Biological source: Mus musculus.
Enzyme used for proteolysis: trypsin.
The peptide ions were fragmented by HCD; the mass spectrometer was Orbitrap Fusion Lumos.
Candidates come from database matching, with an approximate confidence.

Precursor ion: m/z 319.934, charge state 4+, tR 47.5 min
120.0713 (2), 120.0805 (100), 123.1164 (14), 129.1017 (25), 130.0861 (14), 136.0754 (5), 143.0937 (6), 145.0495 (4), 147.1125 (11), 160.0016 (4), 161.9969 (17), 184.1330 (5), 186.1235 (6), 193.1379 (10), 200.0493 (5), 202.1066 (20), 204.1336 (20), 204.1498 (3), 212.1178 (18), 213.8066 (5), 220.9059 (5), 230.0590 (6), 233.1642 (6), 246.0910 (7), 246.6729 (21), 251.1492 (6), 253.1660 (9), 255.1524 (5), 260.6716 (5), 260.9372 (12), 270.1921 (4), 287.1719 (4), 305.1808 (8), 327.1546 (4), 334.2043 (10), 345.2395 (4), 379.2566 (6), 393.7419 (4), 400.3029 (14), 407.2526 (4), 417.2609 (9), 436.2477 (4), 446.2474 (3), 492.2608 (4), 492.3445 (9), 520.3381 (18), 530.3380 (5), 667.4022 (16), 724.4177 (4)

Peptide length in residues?
Peptide length = 11 residues.

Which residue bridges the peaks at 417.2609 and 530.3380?
Spacing 113.0771 -> leucine or isoleucine (L/I), residue mass 113.0841.

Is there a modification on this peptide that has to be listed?
None.

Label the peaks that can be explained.
147.1125 y1 +K | 204.1336 y2 +G | 305.1808 y3 +T | 417.2609 b3 +FIR | 530.3380 b4 +I | 667.4022 b5 +H | 334.2043 b5^2 | 436.2477 b7^2 +FG | 129.1017 y1-18 | 130.0861 y1-17 | 186.1235 y2-18 | 287.1719 y3-18 | 233.1642 a2 | 251.1492 IH internal | 270.1921 IR internal | 407.2526 RIH internal | 120.0805 Imm-F

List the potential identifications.
FIRIHFGTTGK
Reliability: near certain, 99%
Could also be: none close

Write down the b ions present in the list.
b3, b4, b5 and b7.

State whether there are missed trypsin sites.
1, on the C-terminal side of R3.

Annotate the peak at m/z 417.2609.
The peak at m/z 417.2609 is assigned to b3, which represents the first 3 residues (FIR), charge 1+.